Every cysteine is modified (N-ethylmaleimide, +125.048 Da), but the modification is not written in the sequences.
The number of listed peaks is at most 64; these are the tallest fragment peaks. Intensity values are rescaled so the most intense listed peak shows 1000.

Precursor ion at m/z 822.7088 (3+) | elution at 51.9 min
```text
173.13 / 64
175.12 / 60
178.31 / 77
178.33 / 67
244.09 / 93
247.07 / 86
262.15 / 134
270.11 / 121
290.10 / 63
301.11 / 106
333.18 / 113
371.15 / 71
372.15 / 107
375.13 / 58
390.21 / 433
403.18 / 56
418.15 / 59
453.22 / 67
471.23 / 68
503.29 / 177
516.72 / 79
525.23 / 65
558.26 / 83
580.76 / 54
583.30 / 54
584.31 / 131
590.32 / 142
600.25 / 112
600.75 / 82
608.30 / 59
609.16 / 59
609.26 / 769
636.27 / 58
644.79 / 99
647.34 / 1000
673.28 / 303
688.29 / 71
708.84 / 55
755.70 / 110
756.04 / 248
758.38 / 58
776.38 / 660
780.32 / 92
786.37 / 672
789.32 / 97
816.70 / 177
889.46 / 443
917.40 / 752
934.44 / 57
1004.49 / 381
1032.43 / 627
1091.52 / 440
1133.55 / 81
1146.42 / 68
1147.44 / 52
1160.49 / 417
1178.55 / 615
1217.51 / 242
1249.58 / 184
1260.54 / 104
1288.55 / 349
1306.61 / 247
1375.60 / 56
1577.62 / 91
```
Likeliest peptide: RANSEDLMDQGASSDLEGSIGASR
Certainty: 0.99
Alternatives: -
Modified residues: none
Formula: C96H160N32O42S
Precursor mass error: -1.7 ppm
Share of listed intensity explained: 85%
Backbone bonds with an ion: 19 of 23
Measured neutral mass: 2465.105 Da
Order taken from the database: R1-E5
What each peak is: 175.12: y1+ | 244.09: DQ internal | 247.07: MD internal | 262.15: y2+ | 290.10: SSD internal | 301.11: DQG internal | 333.18: y3+ | 375.13: MDQ internal | 390.21: y4+ | 403.18: SSDL internal | 503.29: y5+ | 516.72: b9++ | 558.26: b5+ | 580.76: b10++ | 590.32: y6+ | 600.25: b11-H2O++ | 600.75: b11-NH3++ | 609.26: b11++ | 636.27: b12-NH3++ | 644.79: b12++ | 647.34: y7+ | 673.28: b6+ | 688.29: b13++ | 708.84: y15-H2O++ | 758.38: y8-H2O+ | 776.38: y8+ | 780.32: b15-H2O++ | 786.37: b7+ | 789.32: b15++ | 816.70: precursor-H2O+++ | 889.46: y9+ | 917.40: b8+ | 1004.49: y10+ | 1032.43: b9+ | 1091.52: y11+ | 1160.49: b10+ | 1178.55: y12+ | 1217.51: b11+ | 1249.58: y13+ | 1288.55: b12+ | 1306.61: y14+ | 1577.62: b15+

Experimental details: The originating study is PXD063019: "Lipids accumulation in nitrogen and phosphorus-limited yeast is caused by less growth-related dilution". Species in the dataset: Yarrowia lipolytica and Rhodotorula toruloides. Experimental condition: strain: IFO0880; material: cells; method: label-free data-dependent acquisition, Orbitrap Fusion Lumos. Peptides were generated by digestion with trypsin. The peptide ions were fragmented by HCD.